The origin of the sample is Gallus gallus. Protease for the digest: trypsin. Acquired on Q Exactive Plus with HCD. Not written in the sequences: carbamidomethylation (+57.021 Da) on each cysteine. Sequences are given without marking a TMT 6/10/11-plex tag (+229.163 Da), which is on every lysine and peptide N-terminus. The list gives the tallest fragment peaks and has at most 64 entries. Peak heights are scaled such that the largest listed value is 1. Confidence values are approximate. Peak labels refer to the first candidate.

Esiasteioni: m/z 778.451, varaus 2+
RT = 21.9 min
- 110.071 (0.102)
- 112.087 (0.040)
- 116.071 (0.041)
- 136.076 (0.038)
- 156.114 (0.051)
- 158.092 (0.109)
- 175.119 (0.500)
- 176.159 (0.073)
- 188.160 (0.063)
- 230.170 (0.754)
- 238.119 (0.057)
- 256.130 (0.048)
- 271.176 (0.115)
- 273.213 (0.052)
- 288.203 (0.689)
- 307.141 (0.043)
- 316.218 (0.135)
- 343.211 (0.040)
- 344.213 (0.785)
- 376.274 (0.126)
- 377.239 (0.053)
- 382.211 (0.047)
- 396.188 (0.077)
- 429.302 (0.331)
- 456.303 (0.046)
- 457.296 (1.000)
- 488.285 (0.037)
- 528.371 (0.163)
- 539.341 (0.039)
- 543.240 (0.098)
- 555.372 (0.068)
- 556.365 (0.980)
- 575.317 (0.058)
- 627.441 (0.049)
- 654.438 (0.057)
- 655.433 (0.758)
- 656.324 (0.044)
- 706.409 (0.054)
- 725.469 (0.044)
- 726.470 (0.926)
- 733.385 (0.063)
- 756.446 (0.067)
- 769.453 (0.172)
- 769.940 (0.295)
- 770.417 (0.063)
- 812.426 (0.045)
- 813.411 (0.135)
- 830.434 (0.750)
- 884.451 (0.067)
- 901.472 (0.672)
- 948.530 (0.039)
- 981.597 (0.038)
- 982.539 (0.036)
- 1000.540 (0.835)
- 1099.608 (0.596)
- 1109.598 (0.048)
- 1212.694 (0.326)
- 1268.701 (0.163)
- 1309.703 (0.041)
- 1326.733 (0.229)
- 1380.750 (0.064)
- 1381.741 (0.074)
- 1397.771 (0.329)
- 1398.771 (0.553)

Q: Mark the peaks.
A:
* 175.119 = y1
* 288.203 = y2
* 488.285 = y4
* 575.317 = y5
* 733.385 = y7
* 830.434 = y8
* 901.472 = y9
* 1000.540 = y10
* 1099.608 = y11
* 1212.694 = y12
* 344.213 = b1
* 457.296 = b2
* 556.365 = b3
* 655.433 = b4
* 726.470 = b5
* 981.597 = b8
* 1268.701 = b11
* 158.092 = y1-17
* 271.176 = y2-17
* 812.426 = y8-18
* 813.411 = y8-17
* 884.451 = y9-17
* 982.539 = y10-18
* 539.341 = b3-17
* 316.218 = a1
* 429.302 = a2
* 528.371 = a3
* 627.441 = a4
* 769.453 = precursor-18^2
* 769.940 = precursor-17^2
* 238.119 = internal PGT-18
* 256.130 = internal PGT
* 543.240 = internal PGTSAE
* 112.087 = imm. R-17
* 230.170 = tag ion

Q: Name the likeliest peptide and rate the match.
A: NLVVAPGTSAELR
Confidence: firm

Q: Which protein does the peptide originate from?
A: Tapasin (TAPBP, O73895), residues 286 to 298 (shared; other genes: 5).